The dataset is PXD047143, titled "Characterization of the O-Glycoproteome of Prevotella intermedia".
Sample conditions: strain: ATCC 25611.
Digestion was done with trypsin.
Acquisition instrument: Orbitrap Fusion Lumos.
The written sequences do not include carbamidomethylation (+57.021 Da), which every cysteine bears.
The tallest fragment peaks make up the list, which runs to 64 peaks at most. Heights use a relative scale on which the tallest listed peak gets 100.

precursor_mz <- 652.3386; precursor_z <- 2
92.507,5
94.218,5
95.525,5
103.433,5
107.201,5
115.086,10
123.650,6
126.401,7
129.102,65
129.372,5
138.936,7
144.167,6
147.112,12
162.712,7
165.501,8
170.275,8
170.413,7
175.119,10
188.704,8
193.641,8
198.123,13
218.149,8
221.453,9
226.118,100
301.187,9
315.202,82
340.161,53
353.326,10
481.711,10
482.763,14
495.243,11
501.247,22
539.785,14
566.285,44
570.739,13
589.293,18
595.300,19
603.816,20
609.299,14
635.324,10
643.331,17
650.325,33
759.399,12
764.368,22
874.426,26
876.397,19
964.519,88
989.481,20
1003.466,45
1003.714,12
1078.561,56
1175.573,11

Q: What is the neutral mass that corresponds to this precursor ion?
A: 1302.663 Da, which is the difference m/z − 1.00728 multiplied by 2.

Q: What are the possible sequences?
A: PQNPSSHQLPAK
Match confidence: near certain, 99%

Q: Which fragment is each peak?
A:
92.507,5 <n/a>
94.218,5 <n/a>
95.525,5 <n/a>
103.433,5 <n/a>
107.201,5 <n/a>
115.086,10 <n/a>
123.650,6 <n/a>
126.401,7 <n/a>
129.102,65 <y(1)-H2O>
129.372,5 <n/a>
138.936,7 <n/a>
144.167,6 <n/a>
147.112,12 <y(1)>
162.712,7 <n/a>
165.501,8 <n/a>
170.275,8 <n/a>
170.413,7 <n/a>
175.119,10 <n/a>
188.704,8 <n/a>
193.641,8 <n/a>
198.123,13 <a(2)>
218.149,8 <y(2)>
221.453,9 <n/a>
226.118,100 <b(2)>
301.187,9 <n/a>
315.202,82 <y(3)>
340.161,53 <b(3)>
353.326,10 <n/a>
481.711,10 <n/a>
482.763,14 <y(9)²⁺>
495.243,11 <b(9)²⁺>
501.247,22 <n/a>
539.785,14 <y(10)²⁺>
566.285,44 <n/a>
570.739,13 <n/a>
589.293,18 <n/a>
595.300,19 <y(11)-NH3²⁺>
603.816,20 <y(11)²⁺>
609.299,14 <n/a>
635.324,10 <n/a>
643.331,17 <p-H2O²⁺>
650.325,33 <internal PSSHQL>
759.399,12 <n/a>
764.368,22 <n/a>
874.426,26 <n/a>
876.397,19 <b(8)>
964.519,88 <y(9)>
989.481,20 <b(9)>
1003.466,45 <n/a>
1003.714,12 <n/a>
1078.561,56 <y(10)>
1175.573,11 <n/a>